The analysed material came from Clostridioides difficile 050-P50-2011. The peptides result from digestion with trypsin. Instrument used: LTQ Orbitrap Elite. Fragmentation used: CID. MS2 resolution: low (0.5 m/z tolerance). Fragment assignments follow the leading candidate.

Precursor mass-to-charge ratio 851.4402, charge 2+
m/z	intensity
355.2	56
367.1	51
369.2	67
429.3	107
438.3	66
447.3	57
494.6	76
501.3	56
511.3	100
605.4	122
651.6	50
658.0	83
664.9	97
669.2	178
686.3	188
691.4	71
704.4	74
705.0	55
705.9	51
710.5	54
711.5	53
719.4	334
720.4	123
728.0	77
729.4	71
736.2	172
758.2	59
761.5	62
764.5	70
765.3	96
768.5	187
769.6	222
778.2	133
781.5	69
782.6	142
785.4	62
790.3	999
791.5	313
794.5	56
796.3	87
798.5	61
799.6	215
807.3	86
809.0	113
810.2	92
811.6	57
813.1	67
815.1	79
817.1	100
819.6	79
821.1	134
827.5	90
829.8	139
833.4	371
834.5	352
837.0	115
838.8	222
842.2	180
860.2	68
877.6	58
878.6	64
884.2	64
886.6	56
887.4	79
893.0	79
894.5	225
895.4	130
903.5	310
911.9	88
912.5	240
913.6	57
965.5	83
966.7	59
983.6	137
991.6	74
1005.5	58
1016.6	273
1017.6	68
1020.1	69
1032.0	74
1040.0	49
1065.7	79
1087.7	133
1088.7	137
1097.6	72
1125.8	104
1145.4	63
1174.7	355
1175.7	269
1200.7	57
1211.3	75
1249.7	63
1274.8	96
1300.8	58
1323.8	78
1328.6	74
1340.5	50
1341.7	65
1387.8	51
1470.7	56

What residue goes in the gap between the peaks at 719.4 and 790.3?
The gap is 70.9, which matches alanine (A), residue mass 71.0.

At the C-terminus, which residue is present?
R, that is, arginine.

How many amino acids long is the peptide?
The peptide is 16 residues long.

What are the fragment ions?
605.4 y5; 719.4 y6 +N; 790.3 y7 +A; 903.5 y8 +I; 1016.6 y9 +L; 1087.7 y10 +A; 1174.7 y11 +S; 1387.8 y13 +NV; 429.3 b4; 799.6 b8; 912.5 b9 +I; 983.6 b10 +A; 886.6 y8-NH3; 511.3 b5-NH3; 781.5 b8-H2O; 894.5 b9-H2O; 965.5 b10-H2O; 720.4 y6+i; 791.5 y7+i; 895.4 b9-H2O+i; 913.6 b9+i; 1017.6 y9+i; 1175.7 y11+i

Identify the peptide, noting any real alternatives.
1. VNTNVSALIANNQMGR [confident]